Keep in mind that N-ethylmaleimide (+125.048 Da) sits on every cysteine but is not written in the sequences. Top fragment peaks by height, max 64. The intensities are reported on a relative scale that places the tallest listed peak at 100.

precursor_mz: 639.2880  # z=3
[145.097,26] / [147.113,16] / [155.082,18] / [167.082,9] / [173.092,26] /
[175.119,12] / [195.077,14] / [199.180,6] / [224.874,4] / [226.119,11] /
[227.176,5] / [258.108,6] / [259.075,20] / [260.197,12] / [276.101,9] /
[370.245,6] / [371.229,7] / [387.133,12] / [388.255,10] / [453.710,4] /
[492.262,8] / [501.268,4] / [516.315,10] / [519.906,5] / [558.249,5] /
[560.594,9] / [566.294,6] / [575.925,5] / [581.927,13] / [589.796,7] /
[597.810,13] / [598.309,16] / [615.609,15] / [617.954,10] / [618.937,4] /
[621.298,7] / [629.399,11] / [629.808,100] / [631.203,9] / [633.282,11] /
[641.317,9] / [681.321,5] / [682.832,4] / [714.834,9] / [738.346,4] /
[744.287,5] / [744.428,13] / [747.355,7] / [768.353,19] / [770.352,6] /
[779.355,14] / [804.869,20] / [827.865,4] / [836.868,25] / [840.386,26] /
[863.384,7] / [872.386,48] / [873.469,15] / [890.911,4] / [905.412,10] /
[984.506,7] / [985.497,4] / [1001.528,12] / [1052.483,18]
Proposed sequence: ATADEM[Oxidation]TKFHSDEYVR
ID confidence: near certain, 99%
Mass error: +0.2 ppm
Backbone bonds with an ion: 12 of 15
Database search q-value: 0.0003
Neutral mass: 1914.842 Da
Peak annotations: 175.12 is y(1); 566.29 is y(4); 681.32 is y(5); 768.35 is y(6); 905.41 is y(7); 1052.48 is y(8); 641.32 is y(10)++; 714.83 is y(11)++; 779.36 is y(12)++; 836.87 is y(13)++; 558.25 is y(13)+++; 872.39 is y(14)++; 581.93 is y(14)+++; 615.61 is y(15)+++; 173.09 is b(2); 682.83 is y(11)-CH4SO++; 747.36 is y(12)-CH4SO++; 770.35 is y(12)-H2O++; 804.87 is y(13)-CH4SO++; 827.87 is y(13)-H2O++; 840.39 is y(14)-CH4SO++; 863.38 is y(14)-H2O++; 155.08 is b(2)-H2O; 226.12 is b(3)-H2O; 145.10 is a(2); 617.95 is precursor-CH4SO+++; 633.28 is precursor-H2O+++
Apparently also in the isolation window: QM[Oxidation]QEDLQQLK [z=2] - 147.11 is y(1); 260.20 is y(2); 276.10 is b(2); 388.26 is y(3); 516.32 is y(4); 629.40 is y(5); 744.43 is y(6); 873.47 is y(7); 1001.53 is y(8)

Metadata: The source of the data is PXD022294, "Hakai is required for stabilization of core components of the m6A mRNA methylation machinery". Derived from Drosophila melanogaster. Conditions of this sample: strain: S2R+; material: cells; genotype: control knockdown (lacZ dsRNA). The enzyme used for digestion was trypsin. MS2 spectra: HCD, acquired on Q Exactive Plus.